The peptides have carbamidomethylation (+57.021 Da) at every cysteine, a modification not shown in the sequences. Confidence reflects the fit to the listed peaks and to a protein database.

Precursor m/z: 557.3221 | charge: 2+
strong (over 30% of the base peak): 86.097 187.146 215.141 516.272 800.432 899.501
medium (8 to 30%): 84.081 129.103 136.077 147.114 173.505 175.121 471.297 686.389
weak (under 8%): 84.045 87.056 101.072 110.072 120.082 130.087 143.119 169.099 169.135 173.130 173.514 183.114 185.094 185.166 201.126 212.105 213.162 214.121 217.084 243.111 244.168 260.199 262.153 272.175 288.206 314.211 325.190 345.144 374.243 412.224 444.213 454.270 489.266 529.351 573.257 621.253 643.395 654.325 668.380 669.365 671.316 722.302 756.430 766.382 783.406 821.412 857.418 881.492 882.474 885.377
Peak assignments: Q-NH3 immonium 84.045; K-NH3 immonium 84.081; L/I immonium 86.097; N immonium 87.056; Q immonium 101.072; y1-H2O 129.103; y1-NH3 130.087; y1 147.114; internal SP 185.094; internal LV-CO 185.166; a2 187.146; internal PN 212.105; internal LV 213.162; internal VN 214.121; b2 215.141; internal NQ 243.111; y2 260.199; b3 314.211; internal PNL 325.190; y3 374.243; internal SPNL 412.224; y4-NH3 454.270; y4 471.297; y6-H2O 668.380; y6-NH3 669.365; y6 686.389; y7-NH3 783.406; y7 800.432; y8-H2O 881.492; y8-NH3 882.474; y8 899.501
Putative IDs:
- TLVNQSPNLK: high, 99%
Calculated monoisotopic mass: 1112.6190 Da | Precursor mass error: +9.6 ppm | Observed mass: 1112.630 Da | Residues the ladder does not order: T1-L2, Q5-S6

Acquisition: Species of origin: Saccharomyces cerevisiae. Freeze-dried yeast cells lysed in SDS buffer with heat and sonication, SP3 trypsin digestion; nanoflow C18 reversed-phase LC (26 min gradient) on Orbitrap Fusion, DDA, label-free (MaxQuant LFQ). Sample details: method: nano C18 LC, Orbitrap Fusion DDA, label-free. For digestion, trypsin was used. Note that fragmentation was by HCD.